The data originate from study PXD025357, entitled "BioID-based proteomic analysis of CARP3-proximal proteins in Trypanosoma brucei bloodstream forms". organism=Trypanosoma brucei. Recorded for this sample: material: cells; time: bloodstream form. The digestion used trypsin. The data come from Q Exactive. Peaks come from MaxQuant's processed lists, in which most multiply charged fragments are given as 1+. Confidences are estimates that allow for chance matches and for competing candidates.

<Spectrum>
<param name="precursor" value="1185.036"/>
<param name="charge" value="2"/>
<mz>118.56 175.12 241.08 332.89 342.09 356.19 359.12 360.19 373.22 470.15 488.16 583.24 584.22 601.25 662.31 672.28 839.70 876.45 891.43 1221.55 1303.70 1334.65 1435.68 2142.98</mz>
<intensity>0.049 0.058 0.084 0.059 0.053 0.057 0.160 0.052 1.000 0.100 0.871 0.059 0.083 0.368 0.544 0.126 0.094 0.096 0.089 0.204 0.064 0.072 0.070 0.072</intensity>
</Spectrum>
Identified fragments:
  175.12 y1 +R
  373.22 y3 +PT
  662.31 y6 +SSD
  876.45 y8 +TL
  1221.55 y11 +DET
  1334.65 y12 +I
  1435.68 y13 +T
  488.16 b4
  601.25 b5 +I
  672.28 b6 +A
  356.19 y3-NH3
  241.08 b2-H2O
  470.15 b4-H2O
  583.24 b5-H2O
  584.22 b5-NH3
  359.12 int(END)
Putative peptide: (ac)-SENDIADFTIDETTLSSDPTR (prob. 99%)
Mods: acetylation on the N-terminus; Formula: C98H153N25O43; Share of listed intensity explained: 88%; Backbone bonds with an ion: 10 of 20; Taxon: Trypanosoma brucei; Neutral mass: 2368.057 Da